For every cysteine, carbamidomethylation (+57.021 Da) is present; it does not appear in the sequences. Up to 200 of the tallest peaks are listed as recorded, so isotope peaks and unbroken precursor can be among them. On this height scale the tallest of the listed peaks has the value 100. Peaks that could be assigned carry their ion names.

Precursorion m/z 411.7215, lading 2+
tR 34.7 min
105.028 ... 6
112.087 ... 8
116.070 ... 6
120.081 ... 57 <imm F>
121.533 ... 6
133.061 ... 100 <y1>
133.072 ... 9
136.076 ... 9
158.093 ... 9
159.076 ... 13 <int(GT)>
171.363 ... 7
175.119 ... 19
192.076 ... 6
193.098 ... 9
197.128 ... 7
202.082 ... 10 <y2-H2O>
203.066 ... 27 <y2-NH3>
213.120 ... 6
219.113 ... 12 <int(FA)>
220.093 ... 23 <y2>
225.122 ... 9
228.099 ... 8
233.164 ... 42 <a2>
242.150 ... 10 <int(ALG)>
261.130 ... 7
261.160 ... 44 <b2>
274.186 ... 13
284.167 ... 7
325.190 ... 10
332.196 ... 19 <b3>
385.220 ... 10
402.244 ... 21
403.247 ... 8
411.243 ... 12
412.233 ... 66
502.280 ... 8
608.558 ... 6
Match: LFALGTSN
Confidence: 95%
Mods: none; Elemental formula: C37H59N9O12; Precursor error: +0.2 ppm; Share of listed intensity explained: 55%; Residues the ladder does not order: L1-F2, L4-T6

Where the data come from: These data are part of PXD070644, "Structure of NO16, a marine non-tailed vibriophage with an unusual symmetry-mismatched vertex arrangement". Species listed for the study: Vibrio anguillarum and Elsinorevirus NO16. Recorded for this sample: strain: NO16; material: purified virions; extract: S-Trap trypsin digestion; genome: MH730557. Digest: trypsin. Fragmentation was carried out by HCD, with Orbitrap Exploris 240 as the instrument.